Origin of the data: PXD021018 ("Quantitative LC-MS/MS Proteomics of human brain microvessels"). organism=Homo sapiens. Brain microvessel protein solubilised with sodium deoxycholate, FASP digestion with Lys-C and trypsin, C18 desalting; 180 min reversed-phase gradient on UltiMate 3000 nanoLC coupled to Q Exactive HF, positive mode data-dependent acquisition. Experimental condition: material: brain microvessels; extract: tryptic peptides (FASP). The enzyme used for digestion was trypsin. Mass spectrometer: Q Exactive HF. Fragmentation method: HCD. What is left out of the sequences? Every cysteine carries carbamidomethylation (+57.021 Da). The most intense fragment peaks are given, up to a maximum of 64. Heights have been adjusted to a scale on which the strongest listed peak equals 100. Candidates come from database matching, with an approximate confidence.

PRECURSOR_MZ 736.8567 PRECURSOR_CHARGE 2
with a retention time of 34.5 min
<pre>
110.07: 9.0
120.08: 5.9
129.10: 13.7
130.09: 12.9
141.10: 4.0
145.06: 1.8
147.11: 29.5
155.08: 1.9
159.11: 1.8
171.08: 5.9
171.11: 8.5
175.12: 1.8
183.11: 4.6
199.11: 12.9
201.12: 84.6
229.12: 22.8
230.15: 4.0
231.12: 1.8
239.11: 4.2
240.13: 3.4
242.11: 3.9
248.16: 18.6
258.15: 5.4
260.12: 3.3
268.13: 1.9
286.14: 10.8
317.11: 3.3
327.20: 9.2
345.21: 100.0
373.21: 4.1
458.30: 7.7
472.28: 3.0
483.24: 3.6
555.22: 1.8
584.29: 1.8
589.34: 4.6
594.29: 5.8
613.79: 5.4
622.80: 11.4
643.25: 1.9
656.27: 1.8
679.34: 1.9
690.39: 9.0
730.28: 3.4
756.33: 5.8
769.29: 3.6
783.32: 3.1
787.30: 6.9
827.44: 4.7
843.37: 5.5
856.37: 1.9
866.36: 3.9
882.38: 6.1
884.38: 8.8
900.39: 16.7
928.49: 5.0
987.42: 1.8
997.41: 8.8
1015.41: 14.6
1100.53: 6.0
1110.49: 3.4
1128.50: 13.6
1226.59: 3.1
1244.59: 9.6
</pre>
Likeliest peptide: DLGSGDTHTMIPTK - high
Modified residues: none
Theoretical neutral mass: 1471.6977 Da
Precursor mass error: +0.8 ppm
Share of listed intensity explained: 82%
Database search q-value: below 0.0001
Protein match: Laminin subunit alpha-2 (LAMA2, P24043)
Protein positions: 2828-2841
Neutral mass: 1471.699 Da
Termini: one end was not made by the enzyme
Order not shown by the fragments: S4-D6
Explained peaks: y3 (345.21); a2 (201.12); y1 (147.11); b2 (229.12); y2 (248.16); b10 (1015.41); y1-H2O (129.10); b11 (1128.50); y1-NH3 (130.09); int PT (199.11); y12++ (622.80); b3 (286.14); y12 (1244.59); y3-H2O (327.20); Imm-H (110.07); y6 (690.39); b9 (884.38); b10-H2O (997.41); int LG (171.11); y4 (458.30); y11++ (594.29); y12-H2O++ (613.79); a3 (258.15); y8 (928.49); y7 (827.44); y5 (589.34); int TH (239.11); y2-H2O (230.15); b9-H2O (866.36); int HTMI (483.24); b11-H2O (1110.49); int GSGD (317.11); y12-H2O (1226.59); b8 (783.32); a9 (856.37); y13++ (679.34); b3-H2O (268.13); int GS (145.06); a10 (987.42)